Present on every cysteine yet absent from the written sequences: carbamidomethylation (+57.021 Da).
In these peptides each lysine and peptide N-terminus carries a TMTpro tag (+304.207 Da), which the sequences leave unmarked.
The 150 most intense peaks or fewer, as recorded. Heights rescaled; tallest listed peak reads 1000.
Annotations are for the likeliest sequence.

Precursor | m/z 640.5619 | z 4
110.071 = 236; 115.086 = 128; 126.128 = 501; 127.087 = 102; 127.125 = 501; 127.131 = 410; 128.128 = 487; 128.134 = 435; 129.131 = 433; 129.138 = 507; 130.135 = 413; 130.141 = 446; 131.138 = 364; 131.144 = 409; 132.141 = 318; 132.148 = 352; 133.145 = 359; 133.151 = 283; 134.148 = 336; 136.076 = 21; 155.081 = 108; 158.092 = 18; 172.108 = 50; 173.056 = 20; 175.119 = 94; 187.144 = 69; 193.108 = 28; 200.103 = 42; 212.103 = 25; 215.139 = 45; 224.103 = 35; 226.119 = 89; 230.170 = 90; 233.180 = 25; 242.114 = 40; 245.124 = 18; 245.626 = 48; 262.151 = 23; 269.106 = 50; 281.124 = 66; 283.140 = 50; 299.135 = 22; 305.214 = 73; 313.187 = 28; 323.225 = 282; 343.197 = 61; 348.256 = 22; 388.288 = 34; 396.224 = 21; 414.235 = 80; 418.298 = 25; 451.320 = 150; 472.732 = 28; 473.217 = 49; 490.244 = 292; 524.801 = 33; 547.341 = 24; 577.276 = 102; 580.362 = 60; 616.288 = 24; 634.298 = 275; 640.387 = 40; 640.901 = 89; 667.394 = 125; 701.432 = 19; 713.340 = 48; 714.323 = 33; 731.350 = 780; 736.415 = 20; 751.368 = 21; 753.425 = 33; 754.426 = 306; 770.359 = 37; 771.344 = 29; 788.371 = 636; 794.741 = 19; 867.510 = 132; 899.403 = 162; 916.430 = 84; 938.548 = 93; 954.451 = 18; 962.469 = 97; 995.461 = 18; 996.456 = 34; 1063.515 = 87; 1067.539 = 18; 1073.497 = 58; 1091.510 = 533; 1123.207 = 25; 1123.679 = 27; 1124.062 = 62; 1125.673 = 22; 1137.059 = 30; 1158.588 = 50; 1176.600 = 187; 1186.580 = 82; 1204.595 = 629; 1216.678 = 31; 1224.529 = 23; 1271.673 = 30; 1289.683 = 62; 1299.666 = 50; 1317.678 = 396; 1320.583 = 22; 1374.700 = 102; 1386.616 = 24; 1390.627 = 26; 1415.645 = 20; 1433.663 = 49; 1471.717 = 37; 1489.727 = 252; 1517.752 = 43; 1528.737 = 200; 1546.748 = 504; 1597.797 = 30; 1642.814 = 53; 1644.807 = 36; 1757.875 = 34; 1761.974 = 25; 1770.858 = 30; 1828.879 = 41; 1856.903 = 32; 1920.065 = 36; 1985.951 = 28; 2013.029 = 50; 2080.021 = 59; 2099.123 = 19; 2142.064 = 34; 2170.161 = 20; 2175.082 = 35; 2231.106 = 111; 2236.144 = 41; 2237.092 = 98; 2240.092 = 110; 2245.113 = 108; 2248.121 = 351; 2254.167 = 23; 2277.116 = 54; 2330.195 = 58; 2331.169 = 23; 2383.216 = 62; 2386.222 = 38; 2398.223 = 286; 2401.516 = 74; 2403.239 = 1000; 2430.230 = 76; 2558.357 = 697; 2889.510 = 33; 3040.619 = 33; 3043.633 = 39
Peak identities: imm H = 110.071 | reporter = 126.128 | internal-GP-CO = 127.087 | reporter = 127.125 | reporter = 127.131 | reporter = 128.128 | reporter = 128.134 | reporter = 129.131 | reporter = 129.138 | reporter = 130.135 | reporter = 130.141 | reporter = 131.138 | reporter = 131.144 | reporter = 132.141 | reporter = 132.148 | reporter = 133.145 | reporter = 133.151 | reporter = 134.148 | internal-GP = 155.081 | y1-NH3 = 158.092 | internal-GD = 173.056 | y1 = 175.119 | internal-GPG = 212.103 | internal-PGS-H2O = 224.103 | internal-PQ = 226.119 | internal-PGS = 242.114 | y2-NH3 = 245.124 | y4++ = 245.626 | y2 = 262.151 | internal-GPQ = 283.140 | internal-GPGS = 299.135 | tag ion = 305.214 | b6-H2O++ = 472.732 | y4-NH3 = 473.217 | y4 = 490.244 | y5 = 577.276 | y6-H2O = 616.288 | y6 = 634.298 | y7-H2O = 713.340 | y7-NH3 = 714.323 | y7 = 731.350 | y8-H2O = 770.359 | y8-NH3 = 771.344 | y8 = 788.371 | y9-NH3 = 899.403 | y9 = 916.430 | b6 = 962.469 | y10-NH3 = 996.456 | a7 = 1063.515 | b7-H2O = 1073.497 | b7 = 1091.510 | a8 = 1176.600 | b8-H2O = 1186.580 | b8 = 1204.595 | a9 = 1289.683 | b9-H2O = 1299.666 | b9 = 1317.678 | b10 = 1374.700 | b11-H2O = 1471.717 | b11 = 1489.727 | b12-H2O = 1528.737 | b12 = 1546.748 | b15 = 1828.879
Possible identities: {"HMSSSQELLGDGPQGPGSPMSR": 0.99}
Elemental formula: C99[13C]7H172N30[15N]2O37S2
Calculated monoisotopic mass: 2558.2178 Da
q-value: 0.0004
Precursor neutral mass: 2558.218 Da
Residues whose order the peaks leave open: H1-Q6, P19-M20

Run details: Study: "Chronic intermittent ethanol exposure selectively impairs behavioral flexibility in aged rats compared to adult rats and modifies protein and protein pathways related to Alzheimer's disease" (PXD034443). Organism(s): Rattus norvegicus. Experimental condition: material: hippocampus; time: young adult (8 weeks old at start); tmt mix: ethanol gavage and water gavage rats; fraction: 19. Proteolysis was carried out with trypsin. The data come from Q Exactive HF.